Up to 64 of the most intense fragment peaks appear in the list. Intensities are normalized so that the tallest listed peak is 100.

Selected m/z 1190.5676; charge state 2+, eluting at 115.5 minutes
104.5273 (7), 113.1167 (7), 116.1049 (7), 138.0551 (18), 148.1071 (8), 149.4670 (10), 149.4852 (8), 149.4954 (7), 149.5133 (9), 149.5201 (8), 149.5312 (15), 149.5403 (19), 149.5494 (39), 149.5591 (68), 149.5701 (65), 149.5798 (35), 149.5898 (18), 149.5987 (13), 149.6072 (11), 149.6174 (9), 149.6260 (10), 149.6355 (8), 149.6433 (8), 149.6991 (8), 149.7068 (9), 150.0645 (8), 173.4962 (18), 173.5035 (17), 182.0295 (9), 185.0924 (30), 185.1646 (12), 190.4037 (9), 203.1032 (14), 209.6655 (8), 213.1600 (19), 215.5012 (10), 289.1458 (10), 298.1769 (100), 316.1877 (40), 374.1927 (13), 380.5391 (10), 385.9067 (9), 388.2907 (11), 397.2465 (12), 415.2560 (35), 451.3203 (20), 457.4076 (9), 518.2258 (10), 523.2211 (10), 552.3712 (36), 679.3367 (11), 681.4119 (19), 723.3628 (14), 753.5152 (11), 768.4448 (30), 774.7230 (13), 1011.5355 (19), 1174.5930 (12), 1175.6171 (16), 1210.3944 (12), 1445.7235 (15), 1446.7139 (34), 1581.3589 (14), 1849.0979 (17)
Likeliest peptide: TTIVIC[+57.0215]C[+57.0215]SPSSYNESETK[+304.2071]
Certainty: 0.99
Molecular formula: C93[13C]7H163N23[15N]2O37S2
Theoretical neutral mass: 2379.1259 Da
Intensity explained: 35%
Cleavages seen: 10 of 17
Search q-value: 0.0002
Neutral mass: 2379.121 Da
Stretches of unproven order: I5-S8, P9-S11, N13-E14
What each peak is: 185.0924 b2-H2O; 203.1032 b2; 298.1769 b3-H2O; 316.1877 b3; 397.2465 b4-H2O; 415.2560 b4; 451.3203 y1; 552.3712 y2; 681.4119 y3; 723.3628 y10²⁺; 768.4448 y4; 1011.5355 y6; 1174.5930 y7; 1445.7235 y10

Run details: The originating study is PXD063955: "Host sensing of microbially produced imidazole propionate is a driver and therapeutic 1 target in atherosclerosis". The sample was obtained from Mus musculus. Digest: trypsin. MS2 spectra: HCD, acquired on Orbitrap Fusion.